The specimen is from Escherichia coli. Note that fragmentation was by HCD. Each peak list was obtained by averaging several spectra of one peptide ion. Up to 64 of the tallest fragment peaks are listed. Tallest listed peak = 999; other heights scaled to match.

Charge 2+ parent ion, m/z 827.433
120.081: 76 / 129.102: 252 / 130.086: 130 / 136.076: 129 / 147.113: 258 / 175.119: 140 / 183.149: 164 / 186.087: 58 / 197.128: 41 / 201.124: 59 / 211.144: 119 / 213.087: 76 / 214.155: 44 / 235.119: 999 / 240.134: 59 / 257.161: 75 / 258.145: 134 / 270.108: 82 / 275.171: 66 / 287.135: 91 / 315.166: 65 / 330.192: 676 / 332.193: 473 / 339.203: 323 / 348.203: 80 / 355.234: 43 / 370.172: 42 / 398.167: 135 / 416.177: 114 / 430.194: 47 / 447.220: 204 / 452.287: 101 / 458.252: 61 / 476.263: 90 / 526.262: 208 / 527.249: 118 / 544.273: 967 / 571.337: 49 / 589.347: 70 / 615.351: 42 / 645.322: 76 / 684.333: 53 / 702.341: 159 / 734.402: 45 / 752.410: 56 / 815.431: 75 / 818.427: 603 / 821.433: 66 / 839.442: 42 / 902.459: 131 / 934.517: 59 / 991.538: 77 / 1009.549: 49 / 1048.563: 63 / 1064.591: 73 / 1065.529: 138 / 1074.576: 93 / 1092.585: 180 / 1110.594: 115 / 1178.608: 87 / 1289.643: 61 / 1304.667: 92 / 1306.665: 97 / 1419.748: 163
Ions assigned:
- 235.12: b2
- 544.27: y5
- 330.19: b3-H2O
- 818.43: parent-H2O++
- 332.19: y3
- 339.20: int(PLQ)
- 147.11: y1
- 129.10: y1-H2O
- 447.22: y4
- 1092.59: b10-H2O
- 183.15: int(PL-CO)
- 1419.75: y13
- 702.34: y7
- 1065.53: y10
- 398.17: int(PN[Deamidated]GQ)
- 258.15: y2-NH3
- 902.46: y9
- 130.09: y1-NH3
- 136.08: Imm-Y
- 211.14: int(PL)
- 527.25: y5-NH3
- 1110.59: b10
- 452.29: int(PLQL)
- 1306.67: y12
- 1304.67: b12-H2O
- 476.26: b4
- 1178.61: y11
- 270.11: int(PN[Deamidated]G)
- 348.20: b3
- 991.54: b9-H2O
- 213.09: int(PN[Deamidated])
- 645.32: y6
- 257.16: y2-H2O
- 815.43: y8
- 589.35: b5
- 275.17: y2
- 821.43: b7-H2O
- 315.17: y3-NH3
- 1289.64: y12-NH3
- 458.25: b4-H2O
- 201.12: int(SL)
- 934.52: b8-H2O
- 186.09: int(GQ)
- 752.41: b6
- 684.33: y7-H2O
- 1009.55: b9
- 571.34: b5-H2O
- 430.19: y4-NH3
- 734.40: b6-H2O
- 355.23: int(LQL)
- 839.44: b7
- 615.35: int(PLQLY)
Rank 1: HPLQLYSLGTPN[Deamidated]GQK, very high, 99%
Modifications: deamidation on N12
Theoretical neutral mass: 1652.8522 Da
Explained intensity: 89%
Bond coverage: 13 of 14
Source protein: Disulfide-bond oxidoreductase YghU (yghU, Q46845)
Residues: 43-57
Residues the ladder does not order: H1-P2